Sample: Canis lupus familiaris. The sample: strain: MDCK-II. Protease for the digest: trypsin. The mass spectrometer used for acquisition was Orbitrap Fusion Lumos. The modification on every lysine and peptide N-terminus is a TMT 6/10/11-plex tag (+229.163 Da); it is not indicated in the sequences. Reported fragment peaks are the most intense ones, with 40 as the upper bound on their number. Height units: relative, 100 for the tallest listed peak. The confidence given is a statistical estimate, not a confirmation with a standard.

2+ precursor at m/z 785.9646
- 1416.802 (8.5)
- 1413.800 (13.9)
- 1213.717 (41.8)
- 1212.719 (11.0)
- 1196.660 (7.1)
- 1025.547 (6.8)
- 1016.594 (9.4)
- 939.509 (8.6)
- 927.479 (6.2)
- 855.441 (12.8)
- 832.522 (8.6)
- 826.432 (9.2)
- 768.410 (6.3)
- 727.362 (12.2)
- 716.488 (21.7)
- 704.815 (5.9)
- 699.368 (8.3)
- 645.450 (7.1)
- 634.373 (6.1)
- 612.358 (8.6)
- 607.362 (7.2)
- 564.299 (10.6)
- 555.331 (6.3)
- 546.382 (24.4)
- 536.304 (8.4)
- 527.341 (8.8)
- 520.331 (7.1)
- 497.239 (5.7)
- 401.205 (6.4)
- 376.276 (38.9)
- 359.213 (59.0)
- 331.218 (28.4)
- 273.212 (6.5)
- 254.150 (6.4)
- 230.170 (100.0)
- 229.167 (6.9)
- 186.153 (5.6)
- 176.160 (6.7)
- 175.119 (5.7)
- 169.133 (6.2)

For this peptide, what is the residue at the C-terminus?
The residue is lysine (K).

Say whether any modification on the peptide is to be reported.
Nope.

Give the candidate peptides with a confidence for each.
EPVGQDAVGLK (confidence 99%)

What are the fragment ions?
230.170 [tag ion] | 254.150 [int PVG] | 331.218 [a1] | 359.213 [b1] | 376.276 [y1] | 497.239 [int PVGQD] | 527.341 [a3] | 546.382 [y3] | 555.331 [b3] | 612.358 [b4] | 645.450 [y4] | 716.488 [y5] | 855.441 [b6] | 1016.594 [y8] | 1025.547 [b8] | 1212.719 [y10]

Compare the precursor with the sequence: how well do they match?
Theoretical m/z = 785.9639, thus error = +0.9 ppm.

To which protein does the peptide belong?
Neurogenic locus notch homolog protein 2 (NOTCH2, A0A8P0SFF2), residues 1983 to 1993 (other genes whose proteins hold it: 4).

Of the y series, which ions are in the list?
y1, y3, y4, y5, y8 and y10.